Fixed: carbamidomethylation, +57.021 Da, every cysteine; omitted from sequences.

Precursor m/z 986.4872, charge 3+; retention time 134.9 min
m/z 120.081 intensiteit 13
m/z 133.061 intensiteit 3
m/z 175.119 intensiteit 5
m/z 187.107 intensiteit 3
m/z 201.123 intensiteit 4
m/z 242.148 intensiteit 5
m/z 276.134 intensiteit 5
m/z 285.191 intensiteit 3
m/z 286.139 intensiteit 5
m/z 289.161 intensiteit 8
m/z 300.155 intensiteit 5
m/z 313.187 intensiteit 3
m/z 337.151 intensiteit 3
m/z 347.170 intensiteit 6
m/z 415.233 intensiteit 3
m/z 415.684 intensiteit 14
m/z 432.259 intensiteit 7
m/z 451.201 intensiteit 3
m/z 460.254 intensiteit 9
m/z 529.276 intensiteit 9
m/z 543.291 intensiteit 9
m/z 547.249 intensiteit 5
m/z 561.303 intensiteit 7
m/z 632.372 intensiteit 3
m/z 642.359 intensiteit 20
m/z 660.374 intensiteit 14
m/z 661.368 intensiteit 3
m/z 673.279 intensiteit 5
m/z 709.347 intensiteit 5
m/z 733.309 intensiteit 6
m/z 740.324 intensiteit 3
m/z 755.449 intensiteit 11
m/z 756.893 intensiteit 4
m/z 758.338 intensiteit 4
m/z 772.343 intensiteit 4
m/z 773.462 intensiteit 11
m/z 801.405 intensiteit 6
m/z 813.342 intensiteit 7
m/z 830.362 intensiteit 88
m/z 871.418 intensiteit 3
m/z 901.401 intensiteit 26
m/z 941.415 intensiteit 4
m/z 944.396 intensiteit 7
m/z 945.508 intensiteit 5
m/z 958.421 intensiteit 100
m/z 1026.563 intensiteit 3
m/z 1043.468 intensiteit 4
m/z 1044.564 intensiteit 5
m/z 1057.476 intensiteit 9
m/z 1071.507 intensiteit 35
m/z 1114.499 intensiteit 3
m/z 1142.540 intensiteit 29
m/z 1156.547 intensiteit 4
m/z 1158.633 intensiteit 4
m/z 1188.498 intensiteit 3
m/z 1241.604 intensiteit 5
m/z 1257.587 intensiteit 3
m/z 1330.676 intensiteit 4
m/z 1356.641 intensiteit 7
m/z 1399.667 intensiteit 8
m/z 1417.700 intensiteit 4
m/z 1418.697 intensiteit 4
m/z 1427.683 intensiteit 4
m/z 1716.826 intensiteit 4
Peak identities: 175.119 [y1] | 289.161 [y2] | 547.249 [y4] | 733.309 [y6] | 830.362 [y7] | 415.684 [y7 2+] | 901.401 [y8] | 451.201 [y8 2+] | 958.421 [y9] | 1071.507 [y10] | 1142.540 [y11] | 1241.604 [y12] | 1356.641 [y13] | 1427.683 [y14] | 276.134 [b3] | 347.170 [b4] | 460.254 [b5] | 561.303 [b6] | 660.374 [b7] | 773.462 [b8] | 945.508 [b10] | 1044.564 [b11] | 1158.633 [b12] | 1330.676 [b14] | 1417.700 [b15] | 1716.826 [b18] | 813.342 [y7-NH3] | 543.291 [b6-H2O] | 642.359 [b7-H2O] | 755.449 [b8-H2O] | 1026.563 [b11-H2O] | 1399.667 [b15-H2O] | 432.259 [a5] | 632.372 [a7] | 201.123 [internal-TV] | 242.148 [internal-AIG] | 286.139 [internal-LGD] | 300.155 [internal-LAD] | 313.187 [internal-GAAL] | 120.081 [imm F] | 1418.697 [b15 iso1]
First choice: FGAALTVLGDVNGDSLADVAIGAPGEEENR
Estimated confidence: 0.99
Elemental formula: C126H201N35O47
Theoretical neutral mass: 2956.4414 Da
Mass error: -0.6 ppm
Explained intensity: 84%
Bond coverage: 23 of 29
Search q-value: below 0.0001
Neutral mass: 2956.440 Da

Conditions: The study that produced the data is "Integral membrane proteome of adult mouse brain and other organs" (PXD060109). The sample is from Mus musculus. Sample details: genotype: wild type; material: spleen; extract: integral membrane fraction (carbonate-extracted); time: adult. Proteins were subjected to digestion with trypsin.